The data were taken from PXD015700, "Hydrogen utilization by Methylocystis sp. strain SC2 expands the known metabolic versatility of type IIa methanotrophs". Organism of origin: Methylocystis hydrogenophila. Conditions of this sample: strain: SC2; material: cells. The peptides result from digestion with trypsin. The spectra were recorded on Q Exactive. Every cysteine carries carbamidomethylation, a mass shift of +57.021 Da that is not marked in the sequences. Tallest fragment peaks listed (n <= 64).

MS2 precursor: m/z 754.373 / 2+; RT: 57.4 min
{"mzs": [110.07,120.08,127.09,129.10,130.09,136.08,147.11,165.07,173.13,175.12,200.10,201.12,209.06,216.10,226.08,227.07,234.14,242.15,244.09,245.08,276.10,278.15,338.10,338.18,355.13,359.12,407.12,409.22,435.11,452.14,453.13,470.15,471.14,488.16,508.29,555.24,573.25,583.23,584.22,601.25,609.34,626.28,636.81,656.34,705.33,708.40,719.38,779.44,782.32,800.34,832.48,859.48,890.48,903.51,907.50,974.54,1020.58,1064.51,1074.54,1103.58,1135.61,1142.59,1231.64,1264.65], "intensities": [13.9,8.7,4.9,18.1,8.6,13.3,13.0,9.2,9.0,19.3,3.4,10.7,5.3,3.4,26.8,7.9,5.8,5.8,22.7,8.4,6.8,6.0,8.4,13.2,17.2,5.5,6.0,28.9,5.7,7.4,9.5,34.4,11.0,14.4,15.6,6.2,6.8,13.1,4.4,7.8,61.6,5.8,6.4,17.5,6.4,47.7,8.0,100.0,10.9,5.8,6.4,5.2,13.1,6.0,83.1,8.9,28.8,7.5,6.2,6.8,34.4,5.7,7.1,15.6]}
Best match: ENEDLQAVTVAYR [almost certain]
Formula: C64H102N18O24; Theoretical neutral mass: 1506.7314 Da; Intensity explained: 74%; Backbone bonds with an ion: 11 of 12; Neutral mass: 1506.731 Da; Residues whose order the peaks leave open: E1-N2
Identified fragments: 136.08 imm(Y); 173.13 internal VT-CO; 175.12 y_1; 200.10 internal QA; 201.12 internal VT; 216.10 a_2; 226.08 b_2-H2O; 227.07 b_2-NH3; 242.15 internal LQ; 244.09 b_2; 245.08 internal ED; 338.18 y_2; 355.13 b_3-H2O; 359.12 internal NED; 409.22 y_3; 470.15 b_4-H2O; 471.14 b_4-NH3; 488.16 b_4; 508.29 y_4; 573.25 a_5; 583.23 b_5-H2O; 584.22 b_5-NH3; 601.25 b_5; 609.34 y_5; 708.40 y_6; 779.44 y_7; 782.32 b_7-H2O; 800.34 b_7; 890.48 y_8-NH3; 907.50 y_8; 1020.58 y_9; 1135.61 y_10; 1264.65 y_11